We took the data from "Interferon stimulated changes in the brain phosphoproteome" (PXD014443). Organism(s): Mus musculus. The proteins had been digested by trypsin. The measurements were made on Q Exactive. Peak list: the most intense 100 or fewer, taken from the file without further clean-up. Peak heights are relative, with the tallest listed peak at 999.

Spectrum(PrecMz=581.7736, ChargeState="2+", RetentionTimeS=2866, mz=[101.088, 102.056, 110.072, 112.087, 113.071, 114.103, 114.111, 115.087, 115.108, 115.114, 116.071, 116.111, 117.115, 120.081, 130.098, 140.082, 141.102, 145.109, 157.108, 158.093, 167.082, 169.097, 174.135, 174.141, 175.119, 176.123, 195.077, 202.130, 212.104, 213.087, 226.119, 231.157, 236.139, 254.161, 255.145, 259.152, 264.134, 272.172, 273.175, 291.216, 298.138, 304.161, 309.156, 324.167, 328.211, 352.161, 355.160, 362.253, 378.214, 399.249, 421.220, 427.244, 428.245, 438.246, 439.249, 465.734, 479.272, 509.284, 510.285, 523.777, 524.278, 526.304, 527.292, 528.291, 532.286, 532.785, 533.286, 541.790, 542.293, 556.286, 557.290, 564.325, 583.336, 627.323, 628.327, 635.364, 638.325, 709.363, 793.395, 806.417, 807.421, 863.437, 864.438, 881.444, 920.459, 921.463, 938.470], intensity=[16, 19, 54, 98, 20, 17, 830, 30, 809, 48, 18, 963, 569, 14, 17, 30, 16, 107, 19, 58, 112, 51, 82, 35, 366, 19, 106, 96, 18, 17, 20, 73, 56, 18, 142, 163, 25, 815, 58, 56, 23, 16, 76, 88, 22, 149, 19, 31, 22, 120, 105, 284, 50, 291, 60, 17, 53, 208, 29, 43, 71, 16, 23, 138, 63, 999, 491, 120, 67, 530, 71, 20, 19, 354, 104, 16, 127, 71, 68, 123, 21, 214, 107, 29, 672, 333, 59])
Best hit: (itraq4)-GGPAEAPS(ph)PR
Reliability: 99%
Lower-ranked matches: n/a
Formula: C43[13C]3H76N14[15N]O18P
Monoisotopic mass: 1161.5301 Da
Precursor mass error: +2.2 ppm
Bonds covered: 7 of 9
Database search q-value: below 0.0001
Protein match: Transmembrane protein 245 (Tmem245, B1AZA5)
Position in protein: 5-14
Species: Mus musculus
Neutral mass: 1161.533 Da
Order taken from the database: P3-A4, P7-S8
Assigned peaks: 532.79 p-H3PO4^2+, 116.11 tag reporter, 114.11 tag reporter, 272.17 y2, 115.11 tag reporter, 117.12 tag reporter, 556.29 b5, 533.29 p-H3PO4^2+ 13C, 175.12 y1, 627.32 b6, 438.25 y4-H3PO4, 427.24 b4, 863.44 y9-H3PO4, 509.28 y5-H3PO4, 259.15 b2, 255.15 y2-NH3, 528.29 a5, 638.33 y6-H3PO4, 806.42 y8-H3PO4, 399.25 a4, 145.11 whole tag, 864.44 y9-H3PO4 13C, 628.33 b6 13C, 112.09 imm(R-NH3), 202.13 b1, 174.14 a1, 231.16 a2, 709.36 y7-H3PO4, 557.29 b5 13C, 793.40 b8-H3PO4, 439.25 y4-H3PO4 13C, 273.18 y2 13C, 158.09 y1-NH3, 169.10 internal-PA, 428.25 b4 13C, 115.11 tag reporter, 510.29 y5-H3PO4 13C, 298.14 internal-PAE, 328.21 a3, 807.42 y8-H3PO4 13C, 226.12 internal-GPA, 157.11 y1-H2O, 102.06 imm(E), 176.12 y1 13C, 355.16 internal-GPAE, 254.16 y2-H2O, 114.10 tag reporter, 141.10 internal-PA-CO